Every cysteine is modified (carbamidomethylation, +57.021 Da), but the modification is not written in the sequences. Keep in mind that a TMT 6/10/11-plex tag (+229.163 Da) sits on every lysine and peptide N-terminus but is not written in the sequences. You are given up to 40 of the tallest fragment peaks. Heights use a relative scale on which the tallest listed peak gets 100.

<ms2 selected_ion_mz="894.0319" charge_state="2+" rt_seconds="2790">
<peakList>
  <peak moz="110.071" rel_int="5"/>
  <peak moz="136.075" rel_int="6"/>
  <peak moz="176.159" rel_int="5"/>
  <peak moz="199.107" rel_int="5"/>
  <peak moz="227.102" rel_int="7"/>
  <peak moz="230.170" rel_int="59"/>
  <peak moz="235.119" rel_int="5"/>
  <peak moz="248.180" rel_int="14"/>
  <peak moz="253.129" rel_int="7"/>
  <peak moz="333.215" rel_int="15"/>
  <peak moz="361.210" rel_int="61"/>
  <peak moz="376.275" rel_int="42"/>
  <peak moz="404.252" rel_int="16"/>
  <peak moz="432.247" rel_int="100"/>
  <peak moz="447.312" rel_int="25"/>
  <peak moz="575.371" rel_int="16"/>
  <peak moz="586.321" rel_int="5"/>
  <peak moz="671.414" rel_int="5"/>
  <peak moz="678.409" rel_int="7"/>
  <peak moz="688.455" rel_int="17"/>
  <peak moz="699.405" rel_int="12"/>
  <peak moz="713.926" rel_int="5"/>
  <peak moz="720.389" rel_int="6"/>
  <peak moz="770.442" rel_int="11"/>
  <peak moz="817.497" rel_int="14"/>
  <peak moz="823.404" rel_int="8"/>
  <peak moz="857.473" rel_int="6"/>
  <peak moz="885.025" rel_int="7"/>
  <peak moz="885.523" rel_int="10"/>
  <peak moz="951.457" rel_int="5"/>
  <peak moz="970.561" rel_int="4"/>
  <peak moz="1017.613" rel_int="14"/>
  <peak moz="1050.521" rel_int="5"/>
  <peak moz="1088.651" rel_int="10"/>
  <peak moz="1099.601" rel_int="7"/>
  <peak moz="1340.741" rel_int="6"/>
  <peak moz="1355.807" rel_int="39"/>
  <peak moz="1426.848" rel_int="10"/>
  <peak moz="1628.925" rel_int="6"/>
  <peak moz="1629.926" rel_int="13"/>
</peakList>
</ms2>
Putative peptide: MAPGLASIELQAK
Estimated probability: 0.99
Mods: only the fixed ones | Calculated monoisotopic mass: 1786.0428 Da | Mass error: +3.6 ppm | Cleavages seen: 11 of 12 | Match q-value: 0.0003 | Taxon: Oceanidesulfovibrio marinus | Observed mass: 1786.049 Da | Peptide ends: one end was not made by the enzyme | Order taken from the database: P3-G4
Fragment annotation: 376.28 -> y1, 447.31 -> y2, 575.37 -> y3, 688.46 -> y4, 817.50 -> y5, 1017.61 -> y7, 1088.65 -> y8, 1355.81 -> y11, 678.41 -> y11++, 1426.85 -> y12, 713.93 -> y12++, 361.21 -> b1, 432.25 -> b2, 586.32 -> b4, 699.41 -> b5, 770.44 -> b6, 857.47 -> b7, 970.56 -> b8, 1099.60 -> b9, 1340.74 -> b11, 333.22 -> a1, 404.25 -> a2, 671.41 -> a5, 885.03 -> prec-H2O++, 230.17 -> whole tag, 885.52 -> prec-H2O++ M+1

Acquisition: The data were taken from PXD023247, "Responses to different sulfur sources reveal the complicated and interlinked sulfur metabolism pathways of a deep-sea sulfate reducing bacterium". This one is from Oceanidesulfovibrio marinus. Protein cleavage by trypsin. Measured on Q Exactive Plus (HCD).